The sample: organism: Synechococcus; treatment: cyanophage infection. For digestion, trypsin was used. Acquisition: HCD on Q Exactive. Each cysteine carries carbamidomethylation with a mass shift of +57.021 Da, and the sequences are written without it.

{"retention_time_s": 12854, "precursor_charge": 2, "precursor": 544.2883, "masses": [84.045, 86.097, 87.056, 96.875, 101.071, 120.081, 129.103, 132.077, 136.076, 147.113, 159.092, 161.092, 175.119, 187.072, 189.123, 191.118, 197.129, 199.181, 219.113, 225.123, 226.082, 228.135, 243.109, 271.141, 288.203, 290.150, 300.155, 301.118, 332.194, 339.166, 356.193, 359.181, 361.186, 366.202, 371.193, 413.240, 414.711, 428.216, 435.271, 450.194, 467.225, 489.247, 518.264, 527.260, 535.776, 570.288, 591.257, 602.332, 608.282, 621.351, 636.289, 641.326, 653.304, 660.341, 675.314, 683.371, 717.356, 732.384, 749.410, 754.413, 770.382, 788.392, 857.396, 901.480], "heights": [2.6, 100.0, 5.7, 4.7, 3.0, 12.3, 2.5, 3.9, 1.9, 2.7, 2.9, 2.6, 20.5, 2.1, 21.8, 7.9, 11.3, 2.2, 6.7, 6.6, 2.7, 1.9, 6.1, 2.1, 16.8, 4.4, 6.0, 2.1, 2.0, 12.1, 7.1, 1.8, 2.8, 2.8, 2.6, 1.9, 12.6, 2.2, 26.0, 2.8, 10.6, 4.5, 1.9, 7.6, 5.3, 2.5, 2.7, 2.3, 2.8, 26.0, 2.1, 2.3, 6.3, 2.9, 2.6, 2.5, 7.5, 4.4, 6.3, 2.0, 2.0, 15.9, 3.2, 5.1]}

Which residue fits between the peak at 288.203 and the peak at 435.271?
The interval measures 147.068 and matches phenylalanine (F), residue mass 147.068.

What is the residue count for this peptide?
8 residues long.

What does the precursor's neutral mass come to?
Mass (neutral) 1086.562 Da, computed as (m/z − 1.00728) × 2.

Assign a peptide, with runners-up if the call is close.
[Gln->pyro-Glu]-QLNQWFLR
Chance of being right: 99%
Close rivals: none

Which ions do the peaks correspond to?
ion	m/z
y1	175.119
y2	288.203
y3	435.271
y4	621.351
y5	749.410
b2	225.123
b3	339.166
b4	467.225
b5	653.304
y5-NH3	732.384
b4-NH3	450.194
a1	84.045
a2	197.129
precursor-NH3++	535.776
int(LN)	228.135
int(NQ)	243.109
int(LNQ)	356.193
imm(L/I)	86.097
imm(N)	87.056
imm(Q)	101.071
imm(F)	120.081
imm(W)	159.092

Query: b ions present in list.
b2, b3, b4 and b5.